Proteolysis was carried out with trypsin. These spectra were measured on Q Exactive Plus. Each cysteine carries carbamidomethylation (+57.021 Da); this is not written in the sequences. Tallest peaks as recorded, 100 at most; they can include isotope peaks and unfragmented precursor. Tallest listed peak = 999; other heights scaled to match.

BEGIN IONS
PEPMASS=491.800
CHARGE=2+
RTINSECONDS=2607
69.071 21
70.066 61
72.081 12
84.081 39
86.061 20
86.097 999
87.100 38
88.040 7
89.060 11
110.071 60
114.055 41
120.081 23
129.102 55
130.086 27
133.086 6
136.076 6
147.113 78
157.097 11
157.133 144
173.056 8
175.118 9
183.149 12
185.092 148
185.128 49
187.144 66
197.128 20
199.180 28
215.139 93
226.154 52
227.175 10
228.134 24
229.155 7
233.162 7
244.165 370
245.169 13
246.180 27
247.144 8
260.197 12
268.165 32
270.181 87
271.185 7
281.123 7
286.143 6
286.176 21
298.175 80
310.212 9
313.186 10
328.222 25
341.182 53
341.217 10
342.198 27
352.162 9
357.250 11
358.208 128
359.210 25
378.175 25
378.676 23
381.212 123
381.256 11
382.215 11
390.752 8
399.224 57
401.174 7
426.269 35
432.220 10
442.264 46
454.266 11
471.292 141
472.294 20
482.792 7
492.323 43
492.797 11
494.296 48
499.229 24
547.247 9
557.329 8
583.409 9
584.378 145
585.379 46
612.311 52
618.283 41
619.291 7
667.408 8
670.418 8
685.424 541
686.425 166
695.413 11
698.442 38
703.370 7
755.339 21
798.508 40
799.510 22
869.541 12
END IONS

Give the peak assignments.
86.097 is immonium L/I; 685.424 is y6; 244.165 is y2; 686.425 is y6 iso1; 185.092 is b2; 584.378 is y5; 157.133 is int(AI-CO); 471.292 is y4; 358.208 is y3; 381.212 is b4-H2O; 215.139 is int(IT); 270.181 is a3; 298.175 is b3; 147.113 is y1; 187.144 is int(IT-CO); 70.066 is immonium P; 399.224 is b4; 129.102 is y1-H2O; 341.182 is y3-NH3; 226.154 is y2-H2O; 185.128 is int(AI); 494.296 is b5-H2O; 442.264 is int(TLLN); 585.379 is y5 iso1; 114.055 is b1; 798.508 is y7; 84.081 is immonium K-NH3; 87.100 is immonium L/I iso1; 426.269 is y8-H2O++; 268.165 is int(AIT-H2O); 199.180 is int(LL-CO); 130.086 is y1-NH3; 359.210 is y3 iso1; 328.222 is int(ITL); 228.134 is int(LN); 799.510 is y7 iso1; 286.176 is int(AIT); 472.294 is y4 iso1; 197.128 is int(IT-H2O); 86.061 is a1; 245.169 is y2 iso1; 869.541 is y8; 157.097 is a2; 454.266 is y4-NH3; 382.215 is b4-H2O iso1; 227.175 is int(LL); 341.217 is int(LLN); 310.212 is int(ITL-H2O); 667.408 is y6-H2O; 390.752 is y7-H2O++; 482.792 is precursor-H2O++; 271.185 is a3 iso1

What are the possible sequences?
[Acetyl]-AAITLLNPK (firm)